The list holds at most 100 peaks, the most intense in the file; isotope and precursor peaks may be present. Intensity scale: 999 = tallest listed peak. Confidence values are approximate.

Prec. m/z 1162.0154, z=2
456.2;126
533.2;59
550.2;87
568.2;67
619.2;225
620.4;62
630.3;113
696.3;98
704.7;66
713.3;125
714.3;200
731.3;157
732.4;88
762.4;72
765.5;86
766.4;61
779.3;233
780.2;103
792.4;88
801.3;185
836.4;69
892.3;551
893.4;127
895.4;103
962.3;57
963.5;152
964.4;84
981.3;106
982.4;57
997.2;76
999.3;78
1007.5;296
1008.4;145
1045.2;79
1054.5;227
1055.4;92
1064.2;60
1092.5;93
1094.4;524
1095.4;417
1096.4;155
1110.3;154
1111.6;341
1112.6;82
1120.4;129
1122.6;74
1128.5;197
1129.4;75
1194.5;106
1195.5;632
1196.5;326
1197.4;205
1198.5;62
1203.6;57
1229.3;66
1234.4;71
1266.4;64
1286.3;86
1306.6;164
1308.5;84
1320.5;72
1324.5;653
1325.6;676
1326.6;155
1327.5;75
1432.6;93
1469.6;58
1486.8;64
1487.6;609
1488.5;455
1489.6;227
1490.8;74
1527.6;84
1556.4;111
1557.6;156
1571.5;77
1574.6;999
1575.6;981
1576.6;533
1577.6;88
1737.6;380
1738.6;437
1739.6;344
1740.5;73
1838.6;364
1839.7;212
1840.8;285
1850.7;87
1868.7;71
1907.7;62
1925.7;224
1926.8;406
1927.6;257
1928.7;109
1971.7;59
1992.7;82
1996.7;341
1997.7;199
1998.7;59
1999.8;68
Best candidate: TPQASTYSYETSDLC[Carbamidomethyl]YTAEK[Label:13C(6)15N(2)] 99%
Chemical formula: C93[13C]6H147N21[15N]2O39S
Theoretical neutral mass: 2322.0089 Da
Precursor mass error: +3.2 ppm
Share of listed intensity explained: 65%
Bonds covered: 15 of 19
Taxon: Homo sapiens
Neutral mass: 2322.016 Da
Residues whose order the peaks leave open: P2-Q3, T17-K20
Fragment assignments: y4 at 456.2, y5 at 619.2, y6 at 779.3, y7 at 892.3, y8 at 1007.5, y9 at 1094.4, y10 at 1195.5, y11 at 1324.5, y12 at 1487.6, y13 at 1574.6, y14 at 1737.6, y15 at 1838.6, y16 at 1925.7, y16^2 at 963.5, y17 at 1996.7, y19^2 at 1111.6, b8 at 836.4, b9 at 999.3, b10 at 1128.5, b11 at 1229.3, y11-H2O at 1306.6, y12-H2O at 1469.6, y13-NH3 at 1557.6, y16-H2O at 1907.7, b6-H2O at 568.2, b7-H2O at 731.3, b9-H2O at 981.3, b10-H2O at 1110.3, b14-NH3 at 1527.6, b16-NH3 at 1850.7, y5+i at 620.4, b7-H2O+i at 732.4, y6+i at 780.2, y7+i at 893.4, y8+i at 1008.4, y9+i at 1095.4, b10+i at 1129.4, y10+i at 1196.5, y11+i at 1325.6, y12+i at 1488.5, y13+i at 1575.6, y14+i at 1738.6, y15+i at 1839.7, y17+i at 1997.7

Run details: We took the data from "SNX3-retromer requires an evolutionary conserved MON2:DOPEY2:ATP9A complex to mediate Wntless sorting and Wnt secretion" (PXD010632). Sample: Homo sapiens. Recorded for this sample: strain: RPE-1; material: cell lysate; extract: GFP nanotrap immunoprecipitation; silac channels: GFP (light), GFP-SNX3 (medium), GFP-SNX12 (heavy). The digesting enzyme was trypsin. Peptides were fragmented with CID and the spectra were recorded on LTQ Orbitrap Velos. Fragment m/z values are accurate only to about 0.5.